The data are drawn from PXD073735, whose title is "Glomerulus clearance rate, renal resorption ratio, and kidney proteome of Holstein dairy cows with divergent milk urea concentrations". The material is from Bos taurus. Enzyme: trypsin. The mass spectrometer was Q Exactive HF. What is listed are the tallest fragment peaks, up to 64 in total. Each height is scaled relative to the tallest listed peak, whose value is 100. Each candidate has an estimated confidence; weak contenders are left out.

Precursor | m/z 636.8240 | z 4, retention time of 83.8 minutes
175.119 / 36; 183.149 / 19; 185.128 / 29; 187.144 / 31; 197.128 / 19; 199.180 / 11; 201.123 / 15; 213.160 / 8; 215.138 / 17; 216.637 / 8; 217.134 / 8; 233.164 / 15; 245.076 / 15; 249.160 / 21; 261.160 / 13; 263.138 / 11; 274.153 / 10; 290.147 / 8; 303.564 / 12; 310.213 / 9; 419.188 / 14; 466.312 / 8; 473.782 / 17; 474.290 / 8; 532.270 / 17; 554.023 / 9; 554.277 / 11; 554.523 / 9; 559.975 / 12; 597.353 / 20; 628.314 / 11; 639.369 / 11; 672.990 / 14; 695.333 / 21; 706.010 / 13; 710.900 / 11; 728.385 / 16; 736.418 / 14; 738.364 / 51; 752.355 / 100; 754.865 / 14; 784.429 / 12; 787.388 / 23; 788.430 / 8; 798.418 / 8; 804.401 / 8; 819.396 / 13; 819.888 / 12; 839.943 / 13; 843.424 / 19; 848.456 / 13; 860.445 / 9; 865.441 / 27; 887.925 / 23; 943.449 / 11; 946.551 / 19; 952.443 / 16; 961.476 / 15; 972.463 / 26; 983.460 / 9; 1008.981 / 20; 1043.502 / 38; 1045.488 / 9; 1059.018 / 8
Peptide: ALFPVLEHELESQFIDEDTRR
Reliability: 0.99
Lower-ranked matches: n/a
Modified residues: none; Mass error: +0.5 ppm; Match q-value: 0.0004; Protein: Epiplakin 1 (EPPK1, A0A3Q1LMV9); Residues: 2079-2099; Protein's organism: Bos taurus; Measured neutral mass: 2543.267 Da
Ion assignments: 738.364 [y18(3+)], 175.119 [y1], 185.128 [b2], 887.925 [y14(2+)], 787.388 [y19(3+)], 1008.981 [y16(2+)], 952.443 [y15(2+)], 754.865 [y12(2+)], 672.990 [y16(3+)], 819.396 [y13(2+)], 706.010 [y17(3+)], 554.277 [y18(4+) 13C], 274.153 [y4(2+)], 554.023 [y18(4+)], 310.213 [PVL internal], 216.637 [y3(2+)]